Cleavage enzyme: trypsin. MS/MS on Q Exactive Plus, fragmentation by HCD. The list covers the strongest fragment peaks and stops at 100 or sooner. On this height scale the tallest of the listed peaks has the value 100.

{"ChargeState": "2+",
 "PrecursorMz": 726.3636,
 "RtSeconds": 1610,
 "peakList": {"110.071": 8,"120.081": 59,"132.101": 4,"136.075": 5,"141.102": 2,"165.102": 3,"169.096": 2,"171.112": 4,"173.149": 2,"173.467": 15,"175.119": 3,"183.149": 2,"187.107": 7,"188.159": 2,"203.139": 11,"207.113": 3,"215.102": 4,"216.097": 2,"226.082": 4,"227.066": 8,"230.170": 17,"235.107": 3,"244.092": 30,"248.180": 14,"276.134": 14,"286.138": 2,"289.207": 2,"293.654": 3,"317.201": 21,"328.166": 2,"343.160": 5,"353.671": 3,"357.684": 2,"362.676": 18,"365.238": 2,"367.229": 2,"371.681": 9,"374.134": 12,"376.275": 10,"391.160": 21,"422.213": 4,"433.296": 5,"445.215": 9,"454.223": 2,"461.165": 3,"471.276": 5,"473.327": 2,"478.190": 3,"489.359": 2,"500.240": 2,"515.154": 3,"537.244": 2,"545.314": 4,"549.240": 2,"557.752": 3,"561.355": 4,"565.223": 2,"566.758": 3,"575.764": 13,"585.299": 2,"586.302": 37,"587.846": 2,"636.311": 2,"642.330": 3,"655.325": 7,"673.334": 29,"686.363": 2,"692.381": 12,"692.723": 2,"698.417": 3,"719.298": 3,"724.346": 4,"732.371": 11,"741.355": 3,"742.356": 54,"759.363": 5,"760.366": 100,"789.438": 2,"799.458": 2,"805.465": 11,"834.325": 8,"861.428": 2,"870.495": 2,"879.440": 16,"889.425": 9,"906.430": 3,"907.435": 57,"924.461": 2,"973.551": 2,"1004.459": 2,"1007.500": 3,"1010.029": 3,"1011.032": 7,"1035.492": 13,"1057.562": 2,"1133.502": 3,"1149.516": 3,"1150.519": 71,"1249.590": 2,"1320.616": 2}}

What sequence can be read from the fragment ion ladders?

Precursor m/z 726.3636 at 2+ works out to 1450.713 Da neutral mass.

b-ion series, N-terminus onward, starting at 1.007 (a proton):
b1 317.201: +316.194 = S with the terminal +229.16
b3 471.276: +154.075 = a gap that may be G + P (this step gives no order)
b4 586.302: +115.026 = D
b5 673.334: +87.032 = S
b6 760.366: +87.032 = S
b7 907.435: +147.069 = F
b8 1035.492: +128.057 = Q
b9 1150.519: +115.027 = D
b10 1249.590: +99.071 = V
b11 1320.616: +71.026 = A
The last b ion falls 113.09 short of MH+ minus water, which corresponds to L/I

What the steps support is [+229.1629]-S{154.075}DSSFQDVAL; they leave the rest open. L = Leu or Ile.

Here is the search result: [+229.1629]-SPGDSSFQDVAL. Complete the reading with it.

Gap 154.075 -> PG (154.074)
Its calculated mass is 1450.714 Da, and the precursor gives 1450.713.

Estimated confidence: near certain, 99%
Explained peaks:
* 132.10 = y1
* 203.14 = y2
* 317.20 = b1
* 471.28 = b3
* 586.30 = b4
* 673.33 = b5
* 760.37 = b6
* 907.44 = b7
* 1035.49 = b8
* 1150.52 = b9
* 1249.59 = b10
* 1320.62 = b11
* 655.33 = b5-H2O
* 742.36 = b6-H2O
* 889.43 = b7-H2O
* 1133.50 = b9-NH3
* 289.21 = a1
* 732.37 = a6
* 879.44 = a7
* 1007.50 = a8
* 171.11 = internal-VA
* 187.11 = internal-DV-CO
* 207.11 = internal-SF-CO
* 215.10 = internal-DV
* 216.10 = internal-QD-CO
* 235.11 = internal-SF
* 244.09 = internal-QD
* 276.13 = internal-FQ
* 286.14 = internal-DVA
* 343.16 = internal-QDV
* 391.16 = internal-FQD
* 478.19 = internal-SFQD
* 120.08 = immonium F
* 230.17 = cleaved tag